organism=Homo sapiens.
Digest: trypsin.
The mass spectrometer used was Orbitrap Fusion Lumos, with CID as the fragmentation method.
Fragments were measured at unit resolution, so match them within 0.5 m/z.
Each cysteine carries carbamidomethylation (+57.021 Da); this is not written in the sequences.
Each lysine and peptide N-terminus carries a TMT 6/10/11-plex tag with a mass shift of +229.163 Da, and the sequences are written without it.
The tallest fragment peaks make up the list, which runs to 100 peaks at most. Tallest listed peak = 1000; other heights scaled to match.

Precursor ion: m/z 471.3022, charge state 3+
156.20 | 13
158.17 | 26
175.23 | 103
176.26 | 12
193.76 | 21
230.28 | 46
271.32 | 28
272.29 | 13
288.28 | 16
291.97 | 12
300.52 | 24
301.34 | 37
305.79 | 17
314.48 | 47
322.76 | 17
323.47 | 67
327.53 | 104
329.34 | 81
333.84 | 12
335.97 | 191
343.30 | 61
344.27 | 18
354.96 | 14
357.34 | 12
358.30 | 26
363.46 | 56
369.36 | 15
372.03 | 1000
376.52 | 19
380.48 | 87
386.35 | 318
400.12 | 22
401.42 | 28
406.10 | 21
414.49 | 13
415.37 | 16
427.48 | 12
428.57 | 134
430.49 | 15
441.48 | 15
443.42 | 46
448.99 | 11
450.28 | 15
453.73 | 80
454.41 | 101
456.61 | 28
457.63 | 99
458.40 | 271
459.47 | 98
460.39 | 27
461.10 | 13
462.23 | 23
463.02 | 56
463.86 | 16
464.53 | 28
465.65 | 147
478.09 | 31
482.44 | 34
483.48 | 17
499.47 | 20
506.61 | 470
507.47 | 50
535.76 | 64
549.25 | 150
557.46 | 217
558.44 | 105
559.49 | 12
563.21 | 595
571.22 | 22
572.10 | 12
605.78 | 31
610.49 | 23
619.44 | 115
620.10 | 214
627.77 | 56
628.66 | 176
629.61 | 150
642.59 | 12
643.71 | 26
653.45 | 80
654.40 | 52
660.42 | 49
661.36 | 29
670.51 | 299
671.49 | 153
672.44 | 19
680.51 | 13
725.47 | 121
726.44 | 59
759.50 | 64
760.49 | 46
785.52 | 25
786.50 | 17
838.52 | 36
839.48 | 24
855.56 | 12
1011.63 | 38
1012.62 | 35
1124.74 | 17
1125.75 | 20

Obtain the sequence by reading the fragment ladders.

Precursor m/z 471.3022 at 3+ works out to 1410.885 Da neutral mass.

y series, C-terminal end first, starting from the mass of water plus a proton (19.018):
y1 175.23: +156.21 = R
y3 401.42: +226.19 = a gap that could be E + P, or L/I + L/I
y4 458.40: +56.98 = G
y5 557.46: +99.06 = V
y6 670.51: +113.05 = L/I
y7 785.52: +115.01 = D
End of the y ladder to MH+: 626.37 = a gap of unknown composition

b series, reading in from the N-terminus, initial value a proton (1.007):
b1 386.35: +385.34 = R with the terminal +229.16
b2 499.47: +113.12 = L/I
b(n) 855.56: +356.09 = a gap of unknown composition
b(n) 1011.63: +156.07 = a gap that could be R, or G + V
b(n) 1124.74: +113.11 = L/I
The whole peptide (MH+ - H2O) lies 269.14 above the last b ion, matching a gap that could be L/I + R

The complement of y 785.52 lies 127.91 from b 499.47: Q
The complement of y 175.23 lies 112.93 from b 1124.74: L/I

The matched sequence, RIQDIVGILR, has a theoretical mass of 1410.887 Da. Note that the steps do not separate L from I.

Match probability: 99%
Peak labels: y1-17 at 158.17 | y1 at 175.23 | b1(2+) at 193.76 | b3(2+) at 314.48 | y6(2+) at 335.97 | a1 at 358.30 | b4(2+) at 372.03 | b1 at 386.35 | y3 at 401.42 | b5(2+) at 428.57 | y8(2+) at 457.63 | y4 at 458.40 | y4 iso1 at 459.47 | precursor-18(3+) at 465.65 | b6(2+) at 478.09 | b2-17 at 482.44 | b2 at 499.47 | b7(2+) at 506.61 | y5 at 557.46 | y5 iso1 at 558.44 | b8(2+) at 563.21 | b9(2+) at 619.44 | y6 at 670.51 | y6 iso1 at 671.49 | b4-17 at 725.47 | b4-17 iso1 at 726.44 | y7 at 785.52 | b5-17 at 838.52 | b5-17 iso1 at 839.48 | b5 at 855.56 | b7 at 1011.63 | b8 at 1124.74